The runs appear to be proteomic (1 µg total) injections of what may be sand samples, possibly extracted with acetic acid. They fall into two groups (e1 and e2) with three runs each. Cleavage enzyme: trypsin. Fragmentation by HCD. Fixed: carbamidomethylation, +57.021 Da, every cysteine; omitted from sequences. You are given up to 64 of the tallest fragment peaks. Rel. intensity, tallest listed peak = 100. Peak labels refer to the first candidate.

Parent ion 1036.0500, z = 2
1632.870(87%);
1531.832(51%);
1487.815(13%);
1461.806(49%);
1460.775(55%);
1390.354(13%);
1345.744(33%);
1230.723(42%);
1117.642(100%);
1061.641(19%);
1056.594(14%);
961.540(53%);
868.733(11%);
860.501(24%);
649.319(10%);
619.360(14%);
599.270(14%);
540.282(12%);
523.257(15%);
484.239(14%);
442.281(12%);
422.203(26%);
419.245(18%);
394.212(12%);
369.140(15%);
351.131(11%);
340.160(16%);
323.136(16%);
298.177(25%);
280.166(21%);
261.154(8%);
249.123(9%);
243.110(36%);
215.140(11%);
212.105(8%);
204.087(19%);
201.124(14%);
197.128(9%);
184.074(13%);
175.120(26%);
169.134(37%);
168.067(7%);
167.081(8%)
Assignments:
175.120 y1
419.245 y3
619.360 y5
860.501 y8
961.540 y9
1117.642 y11
1230.723 y12
1345.744 y13
1460.775 y14
1531.832 y15
1632.870 y16
243.110 b3
340.160 b4
540.282 b6
323.136 b4-NH3
422.203 b5-NH3
523.257 b6-NH3
169.134 int. PV-CO
197.128 int. PV
201.124 int. VT
212.105 int. NP
215.140 int. LT
280.166 int. PVT-H2O
298.177 int. PVT
484.239 int. PVTAD
599.270 int. PVTADD
Proposed peptides:
1) AGNPVTADDIGVTGALTVLMR: 99%
PTMs: none; Chemical formula: C88H151N25O30S; Cleavages seen: 13 of 20; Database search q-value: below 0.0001; Order not fixed by the main ion series: A1-N3, G11-V12, G14-L16, T17-V18, L19-M20